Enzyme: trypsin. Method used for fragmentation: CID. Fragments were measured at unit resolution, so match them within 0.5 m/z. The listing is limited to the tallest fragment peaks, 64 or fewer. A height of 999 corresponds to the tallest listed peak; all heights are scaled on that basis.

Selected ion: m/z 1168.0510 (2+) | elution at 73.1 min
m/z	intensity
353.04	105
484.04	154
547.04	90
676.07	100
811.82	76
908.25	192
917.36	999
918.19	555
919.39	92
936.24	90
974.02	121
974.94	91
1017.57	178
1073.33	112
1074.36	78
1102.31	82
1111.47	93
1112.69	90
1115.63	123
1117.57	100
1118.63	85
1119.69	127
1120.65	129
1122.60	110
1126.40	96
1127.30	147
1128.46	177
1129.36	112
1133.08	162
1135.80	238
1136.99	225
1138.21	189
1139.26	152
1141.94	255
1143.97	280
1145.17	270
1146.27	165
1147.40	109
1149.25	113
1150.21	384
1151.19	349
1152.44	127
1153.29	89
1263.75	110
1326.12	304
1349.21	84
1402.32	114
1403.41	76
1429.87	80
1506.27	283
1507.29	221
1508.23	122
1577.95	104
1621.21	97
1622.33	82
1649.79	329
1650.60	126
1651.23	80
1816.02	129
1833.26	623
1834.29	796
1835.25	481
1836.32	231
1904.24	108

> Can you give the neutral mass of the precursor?
(m/z − 1.00728) × 2 = 2334.087 Da.

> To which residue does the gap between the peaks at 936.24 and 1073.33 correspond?
The residue matching the gap of 137.09 is histidine (H), residue mass 137.06.

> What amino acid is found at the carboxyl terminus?
K, that is, lysine.

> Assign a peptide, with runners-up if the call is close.
GLMSIPDDGTTSSHFIEDWVK
Assignment confidence: confident

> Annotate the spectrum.
- y_14^2, 811.82
- y_16^2, 917.36
- y_7, 936.24
- y_17^2, 974.02
- y_18^2, 1017.57
- y_8, 1073.33
- y_8 isotope, 1074.36

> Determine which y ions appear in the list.
y7, y8, y14, y16, y17 and y18.

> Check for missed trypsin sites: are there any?
Missed sites: 0.